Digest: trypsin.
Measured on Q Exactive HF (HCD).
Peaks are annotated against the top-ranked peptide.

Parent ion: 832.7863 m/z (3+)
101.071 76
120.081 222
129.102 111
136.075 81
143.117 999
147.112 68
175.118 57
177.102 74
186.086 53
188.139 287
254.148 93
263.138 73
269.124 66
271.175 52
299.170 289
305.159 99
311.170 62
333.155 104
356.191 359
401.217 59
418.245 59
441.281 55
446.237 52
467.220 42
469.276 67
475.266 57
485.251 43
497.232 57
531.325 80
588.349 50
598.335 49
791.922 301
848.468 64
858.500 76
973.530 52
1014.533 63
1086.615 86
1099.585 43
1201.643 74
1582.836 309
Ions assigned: 147.112: y1 +K, 531.325: y4 +RVE, 858.500: y7 +LVD, 973.530: y8 +D, 1086.615: y9 +L, 1201.643: y10 +D, 1582.836: y14, 791.922: y14++, 848.468: y15++ +I, 1014.533: y19++, 1099.585: y21++ +GI, 299.170: b2 +[Carbamidomethyl]-IQ, 356.191: b3 +G, 469.276: b4 +I, 129.102: y1-H2O, 143.117: a1, 271.175: a2, 441.281: a4, 186.086: internal QG, 269.124: internal PGN, 333.155: internal GAGF, 497.232: internal PGNLD, 101.071: imm Q, 120.081: imm F
Possible identities: {"[Carbamidomethyl]-IQGIGAGFIPGNLDLDLVDRVEK": 0.75, "other": 0.25}
Measured neutral mass: 2495.337 Da